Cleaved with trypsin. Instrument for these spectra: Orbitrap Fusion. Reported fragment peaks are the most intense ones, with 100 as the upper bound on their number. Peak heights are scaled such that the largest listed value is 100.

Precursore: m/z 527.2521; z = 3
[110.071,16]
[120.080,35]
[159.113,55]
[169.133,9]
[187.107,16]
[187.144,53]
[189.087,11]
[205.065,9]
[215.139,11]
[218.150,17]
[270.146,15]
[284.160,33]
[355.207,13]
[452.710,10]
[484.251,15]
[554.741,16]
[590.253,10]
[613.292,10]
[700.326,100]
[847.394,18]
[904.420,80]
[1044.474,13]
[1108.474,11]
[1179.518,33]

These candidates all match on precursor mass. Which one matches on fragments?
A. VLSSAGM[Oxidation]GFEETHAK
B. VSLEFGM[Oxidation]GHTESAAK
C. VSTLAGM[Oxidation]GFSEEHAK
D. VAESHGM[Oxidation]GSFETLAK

Answer: C

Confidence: 99%
Annotation: 218.150 is y2 | 355.207 is y3 | 484.251 is y4 | 613.292 is y5 | 700.326 is y6 | 847.394 is y7 | 904.420 is y8 | 452.710 is y8(2+) | 1108.474 is y10 | 554.741 is y10(2+) | 1179.518 is y11 | 590.253 is y11(2+) | 187.107 is b2 | 1044.474 is y10-CH4SO | 270.146 is b3-H2O | 159.113 is a2 | 187.144 is int(TL-CO) | 189.087 is int(ST) | 205.065 is int(GM[Oxidation]) | 215.139 is int(TL) | 110.071 is imm. H | 120.080 is imm. F